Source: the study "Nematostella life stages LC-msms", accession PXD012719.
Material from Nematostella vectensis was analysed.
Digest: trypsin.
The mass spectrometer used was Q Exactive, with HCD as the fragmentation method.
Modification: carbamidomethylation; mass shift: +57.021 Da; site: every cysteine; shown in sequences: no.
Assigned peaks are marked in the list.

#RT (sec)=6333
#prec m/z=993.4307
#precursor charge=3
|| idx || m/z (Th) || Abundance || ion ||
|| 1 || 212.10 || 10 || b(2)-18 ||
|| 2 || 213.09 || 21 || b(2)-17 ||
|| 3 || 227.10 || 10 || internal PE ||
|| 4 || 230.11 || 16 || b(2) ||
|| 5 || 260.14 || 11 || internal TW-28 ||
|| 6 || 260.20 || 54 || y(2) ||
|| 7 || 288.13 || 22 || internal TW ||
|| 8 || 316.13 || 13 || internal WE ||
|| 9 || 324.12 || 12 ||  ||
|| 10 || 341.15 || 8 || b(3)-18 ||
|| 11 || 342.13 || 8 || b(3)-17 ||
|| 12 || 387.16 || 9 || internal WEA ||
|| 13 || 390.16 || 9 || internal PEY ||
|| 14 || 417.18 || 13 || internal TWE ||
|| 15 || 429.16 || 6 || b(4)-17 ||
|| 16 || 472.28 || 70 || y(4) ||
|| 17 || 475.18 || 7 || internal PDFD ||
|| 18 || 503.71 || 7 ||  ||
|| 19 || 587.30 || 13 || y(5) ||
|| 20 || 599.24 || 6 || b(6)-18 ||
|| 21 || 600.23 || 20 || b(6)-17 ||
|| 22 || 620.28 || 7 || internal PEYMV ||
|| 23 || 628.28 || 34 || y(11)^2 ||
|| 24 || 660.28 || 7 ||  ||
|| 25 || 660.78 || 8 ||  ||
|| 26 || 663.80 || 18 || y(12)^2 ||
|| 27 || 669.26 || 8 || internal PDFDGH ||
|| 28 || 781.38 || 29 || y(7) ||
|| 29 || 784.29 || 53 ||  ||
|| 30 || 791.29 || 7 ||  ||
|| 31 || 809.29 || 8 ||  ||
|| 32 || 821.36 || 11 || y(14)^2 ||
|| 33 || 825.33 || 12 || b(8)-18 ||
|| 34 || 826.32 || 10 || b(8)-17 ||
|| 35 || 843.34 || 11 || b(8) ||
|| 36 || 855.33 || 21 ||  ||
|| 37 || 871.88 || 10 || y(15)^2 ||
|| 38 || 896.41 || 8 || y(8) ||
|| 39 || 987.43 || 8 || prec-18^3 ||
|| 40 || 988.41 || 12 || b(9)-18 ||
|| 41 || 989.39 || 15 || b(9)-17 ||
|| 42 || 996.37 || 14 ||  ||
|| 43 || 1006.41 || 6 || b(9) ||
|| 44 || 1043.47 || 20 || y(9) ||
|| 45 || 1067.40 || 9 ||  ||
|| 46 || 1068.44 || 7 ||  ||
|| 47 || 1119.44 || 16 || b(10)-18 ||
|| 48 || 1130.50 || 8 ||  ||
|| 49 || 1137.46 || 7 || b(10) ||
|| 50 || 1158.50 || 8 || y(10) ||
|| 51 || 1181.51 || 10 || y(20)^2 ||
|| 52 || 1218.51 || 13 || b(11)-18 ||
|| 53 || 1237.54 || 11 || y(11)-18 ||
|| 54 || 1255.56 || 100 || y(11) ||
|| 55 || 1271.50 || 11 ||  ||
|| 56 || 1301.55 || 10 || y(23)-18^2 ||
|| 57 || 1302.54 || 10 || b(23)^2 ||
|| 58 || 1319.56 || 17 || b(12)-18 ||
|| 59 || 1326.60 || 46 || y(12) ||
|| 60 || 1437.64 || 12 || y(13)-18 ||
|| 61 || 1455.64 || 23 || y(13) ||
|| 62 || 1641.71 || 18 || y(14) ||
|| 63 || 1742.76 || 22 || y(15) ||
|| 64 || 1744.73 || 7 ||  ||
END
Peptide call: QTESNGPEYMVTWEAPDFDGHDPDLK
Match probability: 0.99
Other candidates: none
Modifications: none | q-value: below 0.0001 | Observed mass: 2977.270 Da | Order taken from the database: Q1-T2, E3-G6, P7-E8, G20-H21, L25-K26